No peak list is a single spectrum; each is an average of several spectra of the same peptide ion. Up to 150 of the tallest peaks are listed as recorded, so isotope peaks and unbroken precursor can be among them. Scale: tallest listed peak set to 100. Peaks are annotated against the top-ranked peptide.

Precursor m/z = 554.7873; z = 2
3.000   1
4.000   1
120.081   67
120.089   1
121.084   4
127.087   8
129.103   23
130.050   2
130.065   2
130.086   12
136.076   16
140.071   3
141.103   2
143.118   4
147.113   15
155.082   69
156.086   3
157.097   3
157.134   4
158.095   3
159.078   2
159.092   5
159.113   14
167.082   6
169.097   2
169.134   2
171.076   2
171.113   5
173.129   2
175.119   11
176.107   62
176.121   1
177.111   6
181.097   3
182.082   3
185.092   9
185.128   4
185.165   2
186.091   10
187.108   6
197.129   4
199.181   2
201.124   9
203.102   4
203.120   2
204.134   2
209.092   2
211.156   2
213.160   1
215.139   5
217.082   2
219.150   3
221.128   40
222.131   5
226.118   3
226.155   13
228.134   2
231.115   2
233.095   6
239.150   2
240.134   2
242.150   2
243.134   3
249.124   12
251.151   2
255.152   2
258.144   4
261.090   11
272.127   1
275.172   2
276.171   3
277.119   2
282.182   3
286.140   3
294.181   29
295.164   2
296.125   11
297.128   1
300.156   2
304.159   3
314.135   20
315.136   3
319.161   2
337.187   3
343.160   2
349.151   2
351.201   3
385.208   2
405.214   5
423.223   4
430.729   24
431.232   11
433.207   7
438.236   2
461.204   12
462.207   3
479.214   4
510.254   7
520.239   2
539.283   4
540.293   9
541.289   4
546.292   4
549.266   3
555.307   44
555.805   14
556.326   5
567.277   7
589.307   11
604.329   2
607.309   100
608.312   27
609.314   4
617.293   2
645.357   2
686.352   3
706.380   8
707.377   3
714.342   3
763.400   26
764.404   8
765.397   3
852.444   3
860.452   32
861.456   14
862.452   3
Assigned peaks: 147.113 = y1, 294.181 = y2, 423.223 = y3, 510.254 = y4, 607.309 = y5, 304.159 = y5++, 706.380 = y6, 763.400 = y7, 860.452 = y8, 430.729 = y8++, 249.124 = b2, 686.352 = b7, 129.103 = y1-H2O, 130.086 = y1-NH3, 276.171 = y2-H2O, 405.214 = y3-H2O, 231.115 = b2-H2O, 221.128 = a2, 127.087 = PG-CO internal, 155.082 = PG internal, 157.097 = GV internal, 167.082 = PS-H2O internal, 169.134 = VP-CO internal, 185.092 = PS internal, 197.129 = VP internal, 217.082 = SE internal, 277.119 = EF internal, 296.125 = PSE-H2O internal, 314.135 = PSE internal, 351.201 = PGVP internal, 438.236 = PGVPS internal, 461.204 = PSEF internal, 567.277 = PGVPSE internal, 120.081 = Imm-F, 121.084 = Imm-F 13C, 156.086 = PG internal 13C, 222.131 = a2 13C, 297.128 = PSE-H2O internal 13C, 315.136 = PSE internal 13C, 431.232 = y8++ 13C, 462.207 = PSEF internal 13C, 608.312 = y5 13C, 609.314 = y5 13C2, 707.377 = y6 13C, 764.404 = y7 13C, 765.397 = y7 13C2, 861.456 = y8 13C, 862.452 = y8 13C2
Best match: FTPGVPSEFK
Est. probability: 99%
Also possible: none
Formula: C53H77N11O15
Bonds covered: 8 of 9
Species: Escherichia coli

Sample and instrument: Taxon: Escherichia coli. Fragmentation technique: HCD.